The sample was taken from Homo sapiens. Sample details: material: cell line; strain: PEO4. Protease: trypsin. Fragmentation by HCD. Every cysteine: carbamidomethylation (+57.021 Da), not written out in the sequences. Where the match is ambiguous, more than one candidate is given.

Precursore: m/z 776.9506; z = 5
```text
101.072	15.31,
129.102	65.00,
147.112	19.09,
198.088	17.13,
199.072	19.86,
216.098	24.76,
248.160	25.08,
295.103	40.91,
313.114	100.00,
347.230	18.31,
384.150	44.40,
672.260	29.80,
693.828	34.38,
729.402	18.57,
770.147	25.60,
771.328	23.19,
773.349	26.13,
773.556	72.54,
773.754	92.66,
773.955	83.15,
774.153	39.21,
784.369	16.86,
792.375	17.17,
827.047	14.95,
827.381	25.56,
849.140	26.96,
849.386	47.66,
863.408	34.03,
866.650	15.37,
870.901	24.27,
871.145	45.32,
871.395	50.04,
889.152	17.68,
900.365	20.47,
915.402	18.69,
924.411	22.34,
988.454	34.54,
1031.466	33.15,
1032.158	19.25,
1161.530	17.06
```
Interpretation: QSNASSDVEVEEKETSVSKEDTDHEEKASNEDVTK - very likely
Mods: none; Molecular formula: C155H250N44O72; Monoisotopic mass: 3879.7254 Da; Error: -2.3 ppm; From protein: PC4 and SFRS1-interacting protein (PSIP1, O75475); Stretches of unproven order: Q1-S2, N3-E9, V10-V17, S18-D23, H24-K27, S29-D32
Labelled peaks:
  147.112 y1
  248.160 y2
  347.230 y3
  792.375 y7
  863.408 y8
  693.828 y12^2+
  1031.466 y18^2+
  988.454 y26^3+
  216.098 b2
  129.102 y1-H2O
  915.402 y16-NH3^2+
  198.088 b2-H2O
  199.072 b2-NH3
  313.114 b3-NH3
  384.150 b4-NH3
  672.260 b7-H2O
  771.328 b8-H2O
  900.365 b9-H2O
  101.072 a1
  773.349 p-H2O^5+
  773.556 p-NH3^5+
  773.754 p-NH3^5+ isotope
  773.955 p-NH3^5+ 2nd isotope
  774.153 p-NH3^5+ 3rd isotope